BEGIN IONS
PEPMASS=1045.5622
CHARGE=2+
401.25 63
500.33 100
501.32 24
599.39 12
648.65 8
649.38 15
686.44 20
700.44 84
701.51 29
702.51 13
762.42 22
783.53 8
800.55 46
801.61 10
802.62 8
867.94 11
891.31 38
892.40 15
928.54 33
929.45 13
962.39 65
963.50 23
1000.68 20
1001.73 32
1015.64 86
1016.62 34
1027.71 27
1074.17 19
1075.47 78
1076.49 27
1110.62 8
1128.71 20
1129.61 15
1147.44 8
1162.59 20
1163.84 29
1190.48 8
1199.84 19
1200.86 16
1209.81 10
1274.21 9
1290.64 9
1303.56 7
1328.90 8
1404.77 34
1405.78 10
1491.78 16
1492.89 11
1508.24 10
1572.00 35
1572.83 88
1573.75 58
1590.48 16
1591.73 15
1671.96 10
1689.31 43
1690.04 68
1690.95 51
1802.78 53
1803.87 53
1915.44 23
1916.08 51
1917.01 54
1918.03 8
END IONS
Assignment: (+43.01)-FESEILEAISQNSVVIIR
Certainty: 0.90
Modifications: carbamylation on the N-terminus
Molecular formula: C92H152N24O31
Precursor error: +2.1 ppm
Share of listed intensity explained: 75%
Protein match: ATP-dependent RNA helicase A (DHX9, Q08211)
Species: Homo sapiens
Stretches of unproven order: F1-I5
Fragment annotation: 401.25 -> y3, 500.33 -> y4, 501.32 -> y4 13C, 599.39 -> y5, 649.38 -> b5, 686.44 -> y6, 762.42 -> b6, 783.53 -> y7-17, 800.55 -> y7, 801.61 -> y7 13C, 891.31 -> b7, 892.40 -> b7 13C, 928.54 -> y8, 929.45 -> y8 13C, 962.39 -> b8, 963.50 -> b8 13C, 1015.64 -> y9, 1016.62 -> y9 13C, 1075.47 -> b9, 1076.49 -> b9 13C, 1110.62 -> y10-18, 1128.71 -> y10, 1129.61 -> y10 13C, 1162.59 -> b10, 1199.84 -> y11, 1200.86 -> y11 13C, 1290.64 -> b11, 1328.90 -> y12, 1404.77 -> b12, 1405.78 -> b12 13C, 1491.78 -> b13, 1492.89 -> b13 13C, 1572.83 -> b14-18, 1573.75 -> b14-18 13C, 1671.96 -> b15-18, 1690.04 -> b15, 1690.95 -> b15 13C, 1802.78 -> b16, 1803.87 -> b16 13C, 1916.08 -> b17, 1917.01 -> b17 13C

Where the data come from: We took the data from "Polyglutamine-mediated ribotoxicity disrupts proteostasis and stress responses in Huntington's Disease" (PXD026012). The study covers Homo sapiens and Mus musculus. Sample conditions: method: CID, ion trap MS/MS peak list (MaxQuant). Cleavage enzyme: trypsin. Expect fragment mass errors of up to 0.5 m/z.